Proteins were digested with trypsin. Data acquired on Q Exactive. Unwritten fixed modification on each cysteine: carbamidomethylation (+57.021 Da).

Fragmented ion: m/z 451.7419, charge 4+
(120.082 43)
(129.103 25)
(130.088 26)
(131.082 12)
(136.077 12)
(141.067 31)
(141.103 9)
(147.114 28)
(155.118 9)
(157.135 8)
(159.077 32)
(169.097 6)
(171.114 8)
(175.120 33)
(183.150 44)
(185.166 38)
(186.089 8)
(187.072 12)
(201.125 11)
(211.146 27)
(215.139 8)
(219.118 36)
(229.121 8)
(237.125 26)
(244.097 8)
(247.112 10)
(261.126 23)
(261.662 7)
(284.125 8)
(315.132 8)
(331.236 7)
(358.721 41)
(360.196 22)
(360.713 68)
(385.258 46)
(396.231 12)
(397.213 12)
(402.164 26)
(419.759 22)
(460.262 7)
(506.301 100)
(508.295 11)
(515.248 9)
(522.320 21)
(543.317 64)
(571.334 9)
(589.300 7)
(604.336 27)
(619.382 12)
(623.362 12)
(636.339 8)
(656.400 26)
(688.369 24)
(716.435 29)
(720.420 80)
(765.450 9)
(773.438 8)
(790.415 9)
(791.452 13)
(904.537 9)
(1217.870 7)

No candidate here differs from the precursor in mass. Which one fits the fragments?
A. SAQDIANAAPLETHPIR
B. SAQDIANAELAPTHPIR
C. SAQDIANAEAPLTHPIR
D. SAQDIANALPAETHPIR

B = SAQDIANAELAPTHPIR.

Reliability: very strong, 99%
Marked peaks: 720.42 -> y6+ | 360.71 -> y6++ | 385.26 -> y3+ | 175.12 -> y1+ | 159.08 -> b2+ | 141.07 -> b2-H2O+ | 402.16 -> b4+ | 522.32 -> y4+ | 791.45 -> y7+ | 396.23 -> y7++ | 131.08 -> a2+ | 623.36 -> y5+ | 508.30 -> y9-H2O++ | 515.25 -> b5+ | 904.54 -> y8+ | 773.44 -> y7-H2O+ | 315.13 -> internal AQD | 261.66 -> y4++